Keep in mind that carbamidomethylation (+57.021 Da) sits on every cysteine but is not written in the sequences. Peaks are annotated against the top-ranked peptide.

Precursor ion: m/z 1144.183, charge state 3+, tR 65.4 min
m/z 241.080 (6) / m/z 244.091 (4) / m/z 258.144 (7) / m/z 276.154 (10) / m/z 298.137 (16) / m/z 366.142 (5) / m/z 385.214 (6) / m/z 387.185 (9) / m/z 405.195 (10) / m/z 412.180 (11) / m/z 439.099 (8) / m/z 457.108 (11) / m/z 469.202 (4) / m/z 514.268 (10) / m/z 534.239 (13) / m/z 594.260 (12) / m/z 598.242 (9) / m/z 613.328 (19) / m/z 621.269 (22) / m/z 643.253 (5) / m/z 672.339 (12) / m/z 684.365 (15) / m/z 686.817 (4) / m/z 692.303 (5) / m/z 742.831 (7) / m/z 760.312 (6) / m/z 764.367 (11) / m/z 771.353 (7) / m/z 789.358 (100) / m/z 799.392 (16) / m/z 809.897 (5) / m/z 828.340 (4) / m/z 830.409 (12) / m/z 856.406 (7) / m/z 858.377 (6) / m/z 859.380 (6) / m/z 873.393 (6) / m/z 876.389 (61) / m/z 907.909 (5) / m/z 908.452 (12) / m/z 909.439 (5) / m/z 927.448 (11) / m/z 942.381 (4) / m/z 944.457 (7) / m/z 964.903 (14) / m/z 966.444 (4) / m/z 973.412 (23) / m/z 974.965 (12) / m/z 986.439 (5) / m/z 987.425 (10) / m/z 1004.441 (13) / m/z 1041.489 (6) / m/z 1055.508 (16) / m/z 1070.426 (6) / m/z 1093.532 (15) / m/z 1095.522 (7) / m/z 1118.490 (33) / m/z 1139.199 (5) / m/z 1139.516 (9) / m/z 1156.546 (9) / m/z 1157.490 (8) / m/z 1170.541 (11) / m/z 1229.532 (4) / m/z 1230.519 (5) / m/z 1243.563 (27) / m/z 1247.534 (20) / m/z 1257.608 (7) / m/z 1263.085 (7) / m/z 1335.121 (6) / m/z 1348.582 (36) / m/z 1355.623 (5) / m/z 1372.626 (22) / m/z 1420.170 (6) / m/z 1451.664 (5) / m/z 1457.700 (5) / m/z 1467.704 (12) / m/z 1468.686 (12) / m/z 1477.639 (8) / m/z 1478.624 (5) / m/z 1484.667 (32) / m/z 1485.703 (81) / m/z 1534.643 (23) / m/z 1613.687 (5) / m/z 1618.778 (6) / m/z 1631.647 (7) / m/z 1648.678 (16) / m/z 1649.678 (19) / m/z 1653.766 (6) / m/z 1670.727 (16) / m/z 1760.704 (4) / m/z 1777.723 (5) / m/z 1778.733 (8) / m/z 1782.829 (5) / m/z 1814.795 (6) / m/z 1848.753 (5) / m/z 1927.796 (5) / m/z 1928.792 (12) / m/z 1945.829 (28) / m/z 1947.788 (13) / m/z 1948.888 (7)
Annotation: 276.154: y2 +EK, 405.195: y3 +E, 534.239: y4 +E, 621.269: y5 +S, 692.303: y6 +A, 789.358: y7 +P, 876.389: y8 +S, 1004.441: y9 +Q, 1118.490: y10 +N, 1247.534: y11 +E, 1348.582: y12 +T, 1477.639: y13 +E, 1534.643: y14 +G, 1648.678: y15 +N, 1777.723: y16 +E, 1848.753: y17 +A, 1945.829: y18 +P, 973.412: y18^2, 385.214: b4, 613.328: b6 +EV, 684.365: b7 +A, 799.392: b8 +D, 927.448: b9 +Q, 1055.508: b10 +Q, 1156.546: b11 +T, 1257.608: b12 +T, 1372.626: b13 +D, 686.817: b13^2, 1485.703: b14 +L, 1782.829: b17 +PAE, 258.144: y2-H2O, 387.185: y3-H2O, 771.353: y7-H2O, 858.377: y8-H2O, 986.439: y9-H2O, 987.425: y9-NH3, 1229.532: y11-H2O, 1230.519: y11-NH3, 1631.647: y15-NH3, 1760.704: y16-NH3, 1927.796: y18-H2O, 1928.792: y18-NH3, 964.903: y18-NH3^2, 909.439: b9-H2O, 1139.516: b11-NH3, 1467.704: b14-H2O, 1468.686: b14-NH3, 244.091: DQ internal, 298.137: PAE internal, 412.180: PAEN internal, 469.202: PAENG internal, 598.242: PAENGE internal, 643.253: PASEEE internal, 859.380: y8-H2O iso1, 1649.678: y15 iso1, 1778.733: y16 iso1
Possible peptides:
- GKQAEVADQQTTDLPAENGETENQSPASEEEK (very strong)
Intensity explained: 69%
Source protein: High-mobility group nucleosome binding domain 1 (Hmgn1, Q5U1W8)
Organism: Rattus norvegicus
Stretches of unproven order: G1-A4, E5-V6, E31-K32

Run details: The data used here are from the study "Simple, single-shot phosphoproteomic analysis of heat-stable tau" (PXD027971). The study covers Macaca mulatta and Rattus norvegicus. Cleavage enzyme: trypsin. Data acquired on Q Exactive.